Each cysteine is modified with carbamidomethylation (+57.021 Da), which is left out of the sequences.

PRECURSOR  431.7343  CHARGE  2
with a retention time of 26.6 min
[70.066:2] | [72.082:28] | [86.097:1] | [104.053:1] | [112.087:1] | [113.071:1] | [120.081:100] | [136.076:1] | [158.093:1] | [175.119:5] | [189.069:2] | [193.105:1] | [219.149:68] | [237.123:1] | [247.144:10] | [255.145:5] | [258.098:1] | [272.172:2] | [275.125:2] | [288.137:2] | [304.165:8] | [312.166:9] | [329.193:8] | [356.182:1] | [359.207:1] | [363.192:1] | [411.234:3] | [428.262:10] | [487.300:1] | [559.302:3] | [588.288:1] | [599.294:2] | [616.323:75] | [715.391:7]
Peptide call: FVGMVGPR
Assignment confidence: 99%
Mods: none
Monoisotopic mass: 861.4531 Da
Matched intensity: 96%
Bonds covered: 7 of 7
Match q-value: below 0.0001
Taxon: Myxococcus xanthus
Precursor neutral mass: 861.454 Da
Stretches of unproven order: none
Peak identities: 175.119: y1, 272.172: y2, 329.193: y3, 428.262: y4, 559.302: y5, 616.323: y6, 715.391: y7, 247.144: b2, 304.165: b3, 158.093: y1-NH3, 255.145: y2-NH3, 312.166: y3-NH3, 411.234: y4-NH3, 599.294: y6-NH3, 219.149: a2, 189.069: GM internal, 288.137: VGM internal, 70.066: Imm-P, 72.082: Imm-V, 104.053: Imm-M, 112.087: Imm-R-NH3, 120.081: Imm-F

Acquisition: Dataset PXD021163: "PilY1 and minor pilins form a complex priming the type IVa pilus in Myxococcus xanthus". Species of origin: Myxococcus xanthus DK 1622. Cells lysed in 2% SLS at 95 °C, reduced (TCEP), alkylated (iodoacetamide), acetone precipitated, trypsin digested, C18 desalted; nanoLC C18 120 min gradient on Q Exactive Plus, data-dependent MS/MS, label-free quantification (iBAQ). Proteolysis was carried out with trypsin.